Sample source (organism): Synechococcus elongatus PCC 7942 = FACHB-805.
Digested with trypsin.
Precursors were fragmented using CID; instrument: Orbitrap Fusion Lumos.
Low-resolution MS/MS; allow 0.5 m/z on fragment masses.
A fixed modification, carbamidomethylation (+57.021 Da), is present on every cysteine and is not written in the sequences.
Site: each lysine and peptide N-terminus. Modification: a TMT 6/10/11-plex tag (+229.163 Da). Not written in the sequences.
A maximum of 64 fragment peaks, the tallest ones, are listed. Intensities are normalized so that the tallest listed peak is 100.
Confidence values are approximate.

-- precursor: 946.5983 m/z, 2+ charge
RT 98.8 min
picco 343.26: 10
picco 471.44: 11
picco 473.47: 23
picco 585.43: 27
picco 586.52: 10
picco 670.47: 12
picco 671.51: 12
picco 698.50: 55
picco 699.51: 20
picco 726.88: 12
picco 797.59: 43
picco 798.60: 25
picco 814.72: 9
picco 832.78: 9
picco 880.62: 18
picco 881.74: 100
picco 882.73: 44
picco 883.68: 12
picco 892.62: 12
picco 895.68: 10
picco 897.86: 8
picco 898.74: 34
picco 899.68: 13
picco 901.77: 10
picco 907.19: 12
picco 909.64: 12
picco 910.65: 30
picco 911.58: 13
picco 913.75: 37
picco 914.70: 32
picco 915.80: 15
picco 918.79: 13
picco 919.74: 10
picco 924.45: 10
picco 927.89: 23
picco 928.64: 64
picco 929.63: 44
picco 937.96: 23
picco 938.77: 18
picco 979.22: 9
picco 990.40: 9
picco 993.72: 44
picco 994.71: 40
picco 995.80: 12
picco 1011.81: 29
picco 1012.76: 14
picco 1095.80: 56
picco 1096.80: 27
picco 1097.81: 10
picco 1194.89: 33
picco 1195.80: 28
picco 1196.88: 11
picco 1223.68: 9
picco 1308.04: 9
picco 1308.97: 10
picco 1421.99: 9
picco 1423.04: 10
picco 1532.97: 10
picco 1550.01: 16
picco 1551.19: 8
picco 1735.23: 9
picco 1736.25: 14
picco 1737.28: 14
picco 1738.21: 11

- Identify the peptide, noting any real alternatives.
  LQNLVTIPLGLNVLR, 99%

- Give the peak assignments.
  * 343.26 = b1
* 471.44 = b2
* 585.43 = b3
* 586.52 = b3 M+1
* 670.47 = a4
* 671.51 = y6
* 698.50 = b4
* 699.51 = b4 M+1
* 797.59 = b5
* 798.60 = b5 M+1
* 880.62 = b6-H2O
* 881.74 = y8
* 882.73 = y8 M+1
* 898.74 = b6
* 899.68 = b6 M+1
* 937.96 = precursor-H2O++
* 993.72 = b7-H2O
* 994.71 = y9
* 995.80 = y9 M+1
* 1011.81 = b7
* 1012.76 = b7 M+1
* 1095.80 = y10
* 1096.80 = y10 M+1
* 1194.89 = y11
* 1195.80 = y11 M+1
* 1308.04 = y12
* 1421.99 = y13
* 1532.97 = y14-NH3
* 1550.01 = y14
* 1551.19 = y14 M+1

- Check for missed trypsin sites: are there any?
  Zero.

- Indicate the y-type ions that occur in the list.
  y6, y8, y9, y10, y11, y12, y13 and y14.